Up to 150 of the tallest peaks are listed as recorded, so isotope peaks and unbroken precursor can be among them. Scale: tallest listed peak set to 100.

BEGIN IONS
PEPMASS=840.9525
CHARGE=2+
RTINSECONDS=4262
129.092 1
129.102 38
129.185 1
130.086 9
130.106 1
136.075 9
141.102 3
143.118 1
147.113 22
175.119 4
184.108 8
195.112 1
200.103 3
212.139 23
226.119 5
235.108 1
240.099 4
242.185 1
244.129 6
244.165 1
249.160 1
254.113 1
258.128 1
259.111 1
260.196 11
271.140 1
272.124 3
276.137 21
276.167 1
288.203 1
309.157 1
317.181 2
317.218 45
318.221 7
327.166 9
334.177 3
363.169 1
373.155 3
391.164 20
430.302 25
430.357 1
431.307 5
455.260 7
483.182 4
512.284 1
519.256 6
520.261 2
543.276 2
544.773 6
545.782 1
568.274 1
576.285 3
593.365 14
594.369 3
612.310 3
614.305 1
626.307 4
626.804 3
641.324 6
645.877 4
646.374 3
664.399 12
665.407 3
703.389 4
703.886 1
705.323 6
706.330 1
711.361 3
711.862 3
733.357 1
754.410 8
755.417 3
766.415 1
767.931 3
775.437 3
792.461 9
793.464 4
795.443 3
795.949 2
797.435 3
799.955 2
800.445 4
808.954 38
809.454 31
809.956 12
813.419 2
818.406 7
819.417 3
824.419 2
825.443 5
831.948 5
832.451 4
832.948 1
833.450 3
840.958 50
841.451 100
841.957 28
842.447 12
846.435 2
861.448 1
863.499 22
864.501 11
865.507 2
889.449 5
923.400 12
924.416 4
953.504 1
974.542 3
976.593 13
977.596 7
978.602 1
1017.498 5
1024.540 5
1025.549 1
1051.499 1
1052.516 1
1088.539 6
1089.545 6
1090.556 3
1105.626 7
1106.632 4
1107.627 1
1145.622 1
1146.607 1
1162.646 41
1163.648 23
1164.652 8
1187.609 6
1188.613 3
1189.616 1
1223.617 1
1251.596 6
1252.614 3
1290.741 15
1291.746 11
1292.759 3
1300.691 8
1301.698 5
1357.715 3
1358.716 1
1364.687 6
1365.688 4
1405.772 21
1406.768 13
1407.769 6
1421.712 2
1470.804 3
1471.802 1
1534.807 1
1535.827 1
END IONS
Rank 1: M(+15.99)KDKGEIAQAYIGLK (high, 99%)
Mods: oxidation on M1
Molecular formula: C74H125N19O23S
Precursor error: -0.7 ppm
Matched intensity: 75%
From protein: Unconventional myosin-Va (Myo5a, Q99104)
Position in protein: 1302-1316
Precursor neutral mass: 1679.890 Da
Residues whose order the peaks leave open: M1-K2
Fragment assignments:
y1-H2O 129.10
y1-NH3 130.09
y1-H2O 13C 130.11
imm Y 136.08
y1 147.11
internal-AQ 200.10
b2-CH4SO 212.14
internal-AY 235.11
y2-H2O 242.19
internal-KD 244.13
b2-H2O 258.13
b2-NH3 259.11
y2 260.20
internal-AQA 271.14
b2 276.14
y3 317.22
y3 13C 318.22
b3-CH4SO 327.17
internal-YIG 334.18
a3 363.17
b3-H2O 373.16
b3 391.16
y4 430.30
y4 13C 431.31
b4-CH4SO 455.26
b5-CH4SO 512.28
b4 519.26
b4 13C 520.26
b10^2 544.77
b5 576.29
y5 593.37
y5 13C 594.37
b11^2 626.31
b11^2 13C 626.80
b6-CH4SO 641.32
y12^2 645.88
y12^2 13C 646.37
y6 664.40
y6 13C 665.41
y13^2 703.39
y13^2 13C 703.89
b6 705.32
b6 13C 706.33
b13^2 711.36
b13^2 13C 711.86
b7-CH4SO 754.41
b7-CH4SO 13C 755.42
y7-NH3 775.44
y7 792.46
y7 13C 793.46
prec-CH4SO^2 808.95
prec-CH4SO^2 13C 809.45
prec-CH4SO^2 13C2 809.96
b7 818.41
b7 13C 819.42
b8-CH4SO 825.44
prec-H2O^2 831.95
prec-H2O^2 13C 832.45
prec-H2O^2 13C2 832.95
prec-H2O^2 13C3 833.45
prec^2 840.96
a8 861.45
y8 863.50
y8 13C 864.50
y8 13C2 865.51
b8 889.45
b9-CH4SO 953.50
b9 1017.50
b10-CH4SO 1024.54
b10-CH4SO 13C 1025.55
b10 1088.54
b10 13C 1089.55
b10 13C2 1090.56
y10 1105.63
y10 13C 1106.63
y10 13C2 1107.63
y11-NH3 1145.62
y11 1162.65
y11 13C 1163.65
y11 13C2 1164.65
b11-CH4SO 1187.61
b11-CH4SO 13C 1188.61
b11-CH4SO 13C2 1189.62
b11 1251.60
y12 1290.74
y12 13C 1291.75
y12 13C2 1292.76
b12-CH4SO 1300.69
b12-CH4SO 13C 1301.70
b13-CH4SO 1357.72
b13-CH4SO 13C 1358.72
b12 1364.69
b12 13C 1365.69
y13 1405.77
y13 13C 1406.77
y13 13C2 1407.77
b13 1421.71
b14 1534.81

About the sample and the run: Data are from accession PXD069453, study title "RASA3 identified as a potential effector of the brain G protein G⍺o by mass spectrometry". The biological material was derived from Mus musculus. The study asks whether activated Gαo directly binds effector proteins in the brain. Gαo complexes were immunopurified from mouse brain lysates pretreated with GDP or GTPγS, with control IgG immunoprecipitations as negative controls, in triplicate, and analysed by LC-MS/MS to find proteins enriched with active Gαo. Proteolysis was carried out with trypsin. The peptide ions were fragmented by HCD; the mass spectrometer was Q Exactive Plus.